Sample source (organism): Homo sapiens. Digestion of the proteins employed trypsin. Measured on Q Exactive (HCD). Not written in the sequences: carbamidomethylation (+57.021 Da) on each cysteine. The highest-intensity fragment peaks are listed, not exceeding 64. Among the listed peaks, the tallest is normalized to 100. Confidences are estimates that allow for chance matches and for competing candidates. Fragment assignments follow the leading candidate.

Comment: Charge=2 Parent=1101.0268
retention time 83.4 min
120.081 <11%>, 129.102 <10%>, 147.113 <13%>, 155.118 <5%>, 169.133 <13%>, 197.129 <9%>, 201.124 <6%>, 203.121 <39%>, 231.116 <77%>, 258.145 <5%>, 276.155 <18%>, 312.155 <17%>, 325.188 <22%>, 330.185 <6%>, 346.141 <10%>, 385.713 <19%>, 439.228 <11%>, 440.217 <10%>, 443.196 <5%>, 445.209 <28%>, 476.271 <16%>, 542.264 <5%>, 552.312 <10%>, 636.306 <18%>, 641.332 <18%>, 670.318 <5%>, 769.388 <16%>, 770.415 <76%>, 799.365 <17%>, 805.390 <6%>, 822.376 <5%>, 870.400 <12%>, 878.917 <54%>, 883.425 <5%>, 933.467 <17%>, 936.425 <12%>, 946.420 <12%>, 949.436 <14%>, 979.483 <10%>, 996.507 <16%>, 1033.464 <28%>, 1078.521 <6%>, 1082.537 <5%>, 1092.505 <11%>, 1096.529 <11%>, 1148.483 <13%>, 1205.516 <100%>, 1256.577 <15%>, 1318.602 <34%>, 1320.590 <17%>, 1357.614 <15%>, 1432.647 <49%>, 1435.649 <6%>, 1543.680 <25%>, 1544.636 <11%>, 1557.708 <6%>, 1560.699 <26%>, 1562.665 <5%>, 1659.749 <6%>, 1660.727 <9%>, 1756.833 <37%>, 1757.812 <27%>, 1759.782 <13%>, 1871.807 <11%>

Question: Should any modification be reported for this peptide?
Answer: The answer is no.

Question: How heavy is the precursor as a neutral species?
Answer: 2200.039 Da; that is (m/z − 1.00728) times 2.

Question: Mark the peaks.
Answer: 120.081 [imm. F], 129.102 [y1-H2O], 147.113 [y1], 169.133 [internal PV-CO], 197.129 [internal PV], 201.124 [internal SI], 203.121 [a2], 231.116 [b2], 258.145 [y2-H2O], 276.155 [y2], 312.155 [internal VDP], 325.188 [internal PVQ], 330.185 [b3], 346.141 [internal MVD], 439.228 [internal PVQN], 440.217 [internal DPVQ], 443.196 [internal MVDP], 445.209 [b4], 476.271 [y4], 542.264 [b5], 552.312 [internal PVQNL], 636.306 [y5], 641.332 [b6], 769.388 [b7], 799.365 [y6], 870.400 [y15-NH3^2], 878.917 [y15^2], 883.425 [b8], 936.425 [y16^2], 946.420 [y7], 979.483 [b9-NH3], 996.507 [b9], 1033.464 [y8], 1092.505 [parent-NH3^2], 1148.483 [y9], 1205.516 [y10], 1318.602 [y11], 1432.647 [y12], 1543.680 [y13-NH3], 1560.699 [y13], 1659.749 [y14], 1756.833 [y15]

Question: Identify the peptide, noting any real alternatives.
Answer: VMVDPVQNLGDSFYCSIEK
Confidence: 0.99

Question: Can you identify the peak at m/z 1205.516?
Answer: m/z 1205.516 = y10; the last 10 residues (GDSFYCSIEK), charge 1+.